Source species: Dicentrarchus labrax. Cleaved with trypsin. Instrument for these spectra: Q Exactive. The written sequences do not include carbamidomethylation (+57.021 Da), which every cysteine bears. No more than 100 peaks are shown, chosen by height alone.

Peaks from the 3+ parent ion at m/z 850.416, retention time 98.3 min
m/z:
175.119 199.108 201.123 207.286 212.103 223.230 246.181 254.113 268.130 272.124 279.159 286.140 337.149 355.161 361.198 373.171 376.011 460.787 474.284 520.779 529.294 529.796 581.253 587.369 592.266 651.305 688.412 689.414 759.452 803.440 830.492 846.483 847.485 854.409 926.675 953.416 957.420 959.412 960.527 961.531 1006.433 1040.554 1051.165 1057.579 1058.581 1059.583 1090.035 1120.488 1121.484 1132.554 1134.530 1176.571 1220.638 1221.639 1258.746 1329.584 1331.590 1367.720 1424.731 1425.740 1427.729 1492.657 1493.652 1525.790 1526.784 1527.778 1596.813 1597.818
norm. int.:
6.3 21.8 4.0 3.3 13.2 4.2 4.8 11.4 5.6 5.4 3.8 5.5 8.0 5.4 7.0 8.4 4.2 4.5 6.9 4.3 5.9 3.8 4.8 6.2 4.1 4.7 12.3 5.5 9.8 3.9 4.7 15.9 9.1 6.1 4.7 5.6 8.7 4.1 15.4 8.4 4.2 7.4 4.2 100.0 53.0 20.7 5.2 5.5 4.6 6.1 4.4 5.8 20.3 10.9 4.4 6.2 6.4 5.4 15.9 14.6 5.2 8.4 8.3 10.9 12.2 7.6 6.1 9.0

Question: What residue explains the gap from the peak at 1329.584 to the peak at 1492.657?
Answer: The gap equals 163.073 and corresponds to tyrosine (Y), which has a residue mass of 163.063.

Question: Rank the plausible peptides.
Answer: TPSSPVSCHATGFYPNSATLIWR, probability 99%

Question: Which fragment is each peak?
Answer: 1057.579 [y9], 1058.581 [y9 iso1], 199.108 [b2], 1059.583 [y9 iso2], 1220.638 [y10], 1424.731 [y12], 846.483 [y7], 960.527 [y8], 1425.740 [y12 iso1], 212.103 [internal PN], 688.412 [y5], 1526.784 [y13 iso1], 254.113 [internal PSS-H2O], 1221.639 [y10 iso1], 1525.790 [y13], 759.452 [y6], 847.485 [y7 iso1], 1597.818 [y14 iso1], 1492.657 [b14], 373.171 [b4], 961.531 [y8 iso1], 1493.652 [b14 iso1], 1527.778 [y13 iso2], 1040.554 [y9-NH3], 361.198 [y2], 474.284 [y3], 175.119 [y1], 587.369 [y4], 1329.584 [b13], 1132.554 [y20(2+)], 1596.813 [y14], 529.294 [y9(2+)], 268.130 [b3-H2O], 953.416 [b9], 689.414 [y5 iso1], 286.140 [b3], 1367.720 [y11], 355.161 [b4-H2O], 272.124 [internal PSS], 581.253 [internal PVSCH], 520.779 [y9-NH3(2+)], 1006.433 [b10-H2O], 529.796 [y9(2+) iso1]

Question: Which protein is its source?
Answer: Ig-like domain-containing protein (A0A8C4E8I4), residues 210 to 232; the same sequence is also encoded elsewhere (other genes: 2).

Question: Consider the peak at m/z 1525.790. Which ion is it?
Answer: At m/z 1525.790: y13, corresponding to the last 13 residues (TGFYPNSATLIWR), charge 1+.

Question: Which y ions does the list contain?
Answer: y1, y2, y3, y4, y5, y6, y7, y8, y9, y10, y11, y12, y13, y14 and y20.